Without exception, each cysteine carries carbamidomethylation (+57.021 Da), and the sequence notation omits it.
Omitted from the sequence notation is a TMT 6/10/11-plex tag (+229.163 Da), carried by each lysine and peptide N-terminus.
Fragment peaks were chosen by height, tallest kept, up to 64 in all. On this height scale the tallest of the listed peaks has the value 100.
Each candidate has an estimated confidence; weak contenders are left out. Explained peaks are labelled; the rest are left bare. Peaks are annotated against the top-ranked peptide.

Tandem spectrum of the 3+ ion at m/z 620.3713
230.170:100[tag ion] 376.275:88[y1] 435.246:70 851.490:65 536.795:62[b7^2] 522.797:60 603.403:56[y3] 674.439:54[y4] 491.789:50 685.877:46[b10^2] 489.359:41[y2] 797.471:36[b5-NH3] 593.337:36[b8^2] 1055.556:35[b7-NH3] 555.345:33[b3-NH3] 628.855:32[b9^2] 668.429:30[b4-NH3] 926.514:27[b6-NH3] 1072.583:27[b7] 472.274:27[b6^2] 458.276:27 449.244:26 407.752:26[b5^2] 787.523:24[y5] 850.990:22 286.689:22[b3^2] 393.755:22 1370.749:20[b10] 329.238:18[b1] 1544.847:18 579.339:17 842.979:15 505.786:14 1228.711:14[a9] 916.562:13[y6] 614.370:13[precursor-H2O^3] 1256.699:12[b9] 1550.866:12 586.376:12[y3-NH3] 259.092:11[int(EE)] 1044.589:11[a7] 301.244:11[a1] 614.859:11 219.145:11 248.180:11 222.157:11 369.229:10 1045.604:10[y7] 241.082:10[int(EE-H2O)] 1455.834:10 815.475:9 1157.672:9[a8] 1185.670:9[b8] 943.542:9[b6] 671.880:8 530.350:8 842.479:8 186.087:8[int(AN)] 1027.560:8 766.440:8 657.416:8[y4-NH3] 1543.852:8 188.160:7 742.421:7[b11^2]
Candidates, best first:
  VSRLEEELANLK 99%
Formula: C76[13C]8H145N19[15N]2O25
Matched intensity: 65%
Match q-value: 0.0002
Protein's organism: Homo sapiens
Residues the ladder does not order: S2-R3, L4-E5

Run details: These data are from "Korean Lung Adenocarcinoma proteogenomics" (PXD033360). Sample source (organism): Homo sapiens. The sample: material: lung tissue; clinical group: never-smoker lung adenocarcinoma without EGFR or ALK alteration; extract: tryptic peptides, high-pH reversed-phase fraction, global proteome; fraction: 21. Proteolysis was carried out with trypsin. Tandem mass spectra were obtained on Q Exactive by means of HCD fragmentation.